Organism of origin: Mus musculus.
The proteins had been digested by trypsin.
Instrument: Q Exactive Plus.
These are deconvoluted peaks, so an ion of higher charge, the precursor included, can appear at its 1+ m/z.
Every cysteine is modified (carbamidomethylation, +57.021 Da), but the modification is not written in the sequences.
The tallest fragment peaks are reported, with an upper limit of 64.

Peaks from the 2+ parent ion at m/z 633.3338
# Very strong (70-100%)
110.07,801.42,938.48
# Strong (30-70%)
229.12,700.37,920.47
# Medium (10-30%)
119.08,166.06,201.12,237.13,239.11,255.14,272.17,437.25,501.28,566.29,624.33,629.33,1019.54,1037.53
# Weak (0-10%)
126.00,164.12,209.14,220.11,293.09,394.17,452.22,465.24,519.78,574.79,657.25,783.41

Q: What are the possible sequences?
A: VEVHTAQTQPR [high]

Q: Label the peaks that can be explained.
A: y2 at 272.17, y4 at 501.28, y5 at 629.33, y6 at 700.37, y7 at 801.42, y8 at 938.48, y9 at 1037.53, b2 at 229.12, b4 at 465.24, b5 at 566.29, y2-NH3 at 255.14, y7-H2O at 783.41, y8-H2O at 920.47, y9-H2O at 1019.54, y10-H2O++ at 574.79, a2 at 201.12, a4 at 437.25, prec-H2O++ at 624.33, int(VH-CO) at 209.14, int(VH) at 237.13, int(HT) at 239.11, immonium H at 110.07

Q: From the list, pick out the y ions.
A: y2, y4, y5, y6, y7, y8 and y9.

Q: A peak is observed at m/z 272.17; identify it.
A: At m/z 272.17 the ion is y2, which denotes the last 2 residues (PR), charge 1+.

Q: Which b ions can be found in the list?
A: b2, b4 and b5.